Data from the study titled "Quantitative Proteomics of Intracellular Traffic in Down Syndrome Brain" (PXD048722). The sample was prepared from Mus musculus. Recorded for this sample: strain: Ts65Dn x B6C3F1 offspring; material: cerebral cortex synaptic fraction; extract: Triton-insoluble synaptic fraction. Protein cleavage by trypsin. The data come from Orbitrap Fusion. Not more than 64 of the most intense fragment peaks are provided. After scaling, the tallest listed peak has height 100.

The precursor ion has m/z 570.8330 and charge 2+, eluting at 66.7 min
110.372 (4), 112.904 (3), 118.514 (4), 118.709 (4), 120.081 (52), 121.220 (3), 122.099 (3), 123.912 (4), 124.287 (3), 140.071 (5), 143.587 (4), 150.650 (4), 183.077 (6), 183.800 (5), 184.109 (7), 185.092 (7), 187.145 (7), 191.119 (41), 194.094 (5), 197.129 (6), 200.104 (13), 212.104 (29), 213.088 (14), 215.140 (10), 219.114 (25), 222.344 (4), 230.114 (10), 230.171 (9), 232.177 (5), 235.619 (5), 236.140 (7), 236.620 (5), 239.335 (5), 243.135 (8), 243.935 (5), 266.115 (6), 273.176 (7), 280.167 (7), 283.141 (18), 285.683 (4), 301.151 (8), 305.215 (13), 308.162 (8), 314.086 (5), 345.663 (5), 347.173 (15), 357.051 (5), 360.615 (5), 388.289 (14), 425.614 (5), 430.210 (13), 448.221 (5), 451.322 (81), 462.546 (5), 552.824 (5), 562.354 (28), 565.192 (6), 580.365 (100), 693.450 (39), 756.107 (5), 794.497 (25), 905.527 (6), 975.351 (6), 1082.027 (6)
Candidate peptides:
- FAQTLEK[TMTpro] (high)
Modifications: a TMTpro tag on K7
Molecular formula: C46[13C]7H86N10[15N]2O15
Calculated mass: 1139.6511 Da
Matched intensity: 71%
Bonds covered: 5 of 6
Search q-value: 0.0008
Taxon: Mus musculus
Stretches of unproven order: F1-A2
Fragment matches: 120.081: immonium F; 187.145: int TL-CO; 191.119: a2; 197.129: int TL-H2O; 200.104: int AQ; 212.104: int QT-H2O; 215.140: int TL; 219.114: b2; 230.114: int QT; 243.135: int LE; 283.141: int AQT-H2O; 301.151: int AQT; 305.215: tag ion; 347.173: b3; 430.210: b4-H2O; 448.221: b4; 451.322: y1; 562.354: y2-H2O; 580.365: y2; 693.450: y3; 794.497: y4; 905.527: y5-NH3